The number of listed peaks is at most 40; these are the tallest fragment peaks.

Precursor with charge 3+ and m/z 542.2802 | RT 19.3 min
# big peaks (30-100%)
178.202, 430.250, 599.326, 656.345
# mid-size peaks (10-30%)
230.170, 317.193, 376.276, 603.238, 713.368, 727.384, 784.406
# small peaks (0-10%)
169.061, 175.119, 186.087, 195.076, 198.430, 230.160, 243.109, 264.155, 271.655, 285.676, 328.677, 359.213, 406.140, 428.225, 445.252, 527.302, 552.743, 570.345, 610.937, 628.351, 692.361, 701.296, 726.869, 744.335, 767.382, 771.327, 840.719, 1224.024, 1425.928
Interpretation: [TMT6plex]-EAPEGQGQGPQAAR
Certainty: 99%
PTMs: a TMT 6/10/11-plex tag on the N-terminus
Formula: C64[13C]4H110N21[15N]O24
Calculated monoisotopic mass: 1623.8168 Da
Share of listed intensity explained: 53%
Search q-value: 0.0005
Measured neutral mass: 1623.819 Da
Residues whose order the peaks leave open: none
Fragment ions: 175.119 -> y1+; 186.087 -> int(GQ); 230.170 -> tag ion; 243.109 -> int(GQG); 271.655 -> y5++; 317.193 -> y3+; 359.213 -> b1+; 428.225 -> y4-NH3+; 430.250 -> b2+; 445.252 -> y4+; 527.302 -> b3+; 599.326 -> y6+; 628.351 -> a4+; 656.345 -> b4+; 713.368 -> b5+; 727.384 -> y7+; 767.382 -> y8-NH3+; 784.406 -> y8+

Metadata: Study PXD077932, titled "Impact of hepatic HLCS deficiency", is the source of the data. Organism of origin: Mus musculus. The sample: run type: fraction series; material: liver; genotype: Hlcs floxed; time: 24 h fasted; tmt mix: eGFP-injected control and iCre-injected Hlcs liver knockout; fraction: 22. Peptides were produced with trypsin as the protease. Acquisition: HCD on Orbitrap Fusion Lumos.